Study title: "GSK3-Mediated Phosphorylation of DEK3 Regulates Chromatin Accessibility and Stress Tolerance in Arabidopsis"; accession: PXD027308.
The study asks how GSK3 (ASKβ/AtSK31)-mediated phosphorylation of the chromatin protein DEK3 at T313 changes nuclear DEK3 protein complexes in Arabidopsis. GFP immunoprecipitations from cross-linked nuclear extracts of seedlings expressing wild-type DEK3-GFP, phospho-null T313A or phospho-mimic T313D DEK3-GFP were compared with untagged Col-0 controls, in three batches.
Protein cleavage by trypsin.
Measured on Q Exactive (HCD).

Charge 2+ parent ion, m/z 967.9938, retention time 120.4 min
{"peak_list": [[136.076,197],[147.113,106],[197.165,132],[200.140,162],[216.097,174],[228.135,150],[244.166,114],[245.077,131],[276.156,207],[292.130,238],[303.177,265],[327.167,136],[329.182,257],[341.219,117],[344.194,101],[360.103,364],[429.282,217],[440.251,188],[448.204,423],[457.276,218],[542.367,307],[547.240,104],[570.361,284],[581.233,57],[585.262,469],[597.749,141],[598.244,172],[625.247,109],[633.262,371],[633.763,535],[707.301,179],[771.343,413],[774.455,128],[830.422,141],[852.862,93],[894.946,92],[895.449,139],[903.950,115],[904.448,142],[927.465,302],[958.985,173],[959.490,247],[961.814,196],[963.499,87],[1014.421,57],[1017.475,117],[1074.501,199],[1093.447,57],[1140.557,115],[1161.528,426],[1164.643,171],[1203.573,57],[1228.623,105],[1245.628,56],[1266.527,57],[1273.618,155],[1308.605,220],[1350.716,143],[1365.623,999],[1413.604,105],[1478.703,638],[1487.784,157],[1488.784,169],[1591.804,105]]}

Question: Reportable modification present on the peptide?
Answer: Negative.

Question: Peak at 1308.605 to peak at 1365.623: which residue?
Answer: Gap 57.018: glycine (G), residue mass 57.021.

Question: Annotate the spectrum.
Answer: 147.113 y1, 200.140 internal NI-CO, 216.097 internal TN, 228.135 internal NI, 245.077 internal DE, 276.156 y2, 292.130 internal GFS, 327.167 b3-NH3, 329.182 internal TNI, 341.219 internal NIL, 344.194 b3, 429.282 a4, 440.251 b4-NH3, 448.204 y4, 457.276 b4, 542.367 a5, 570.361 b5, 585.262 y5, 771.343 y6, 774.455 b7, 830.422 b15^2, 894.946 b16^2, 895.449 b16^2+i, 903.950 y16^2, 904.448 y16^2+i, 958.985 prec-H2O^2, 959.490 prec-NH3^2, 1017.475 y8, 1074.501 y9, 1161.528 y10, 1164.643 b11, 1308.605 y11, 1350.716 b12, 1365.623 y12, 1478.703 y13, 1487.784 b13, 1488.784 b13+i, 1591.804 y14

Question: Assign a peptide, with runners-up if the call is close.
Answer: KTNILGFSGFVWHGDEK
Certainty: near certain

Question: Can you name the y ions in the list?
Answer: y1, y2, y4, y5, y6, y8, y9, y10, y11, y12, y13, y14 and y16.

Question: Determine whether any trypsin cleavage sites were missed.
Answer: n = 1; after K1.

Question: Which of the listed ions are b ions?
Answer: b3, b4, b5, b7, b11, b12, b13, b15 and b16.

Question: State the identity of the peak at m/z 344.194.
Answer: The ion b3 gives the peak at m/z 344.194; it corresponds to the first 3 residues (KTN), charge 1+.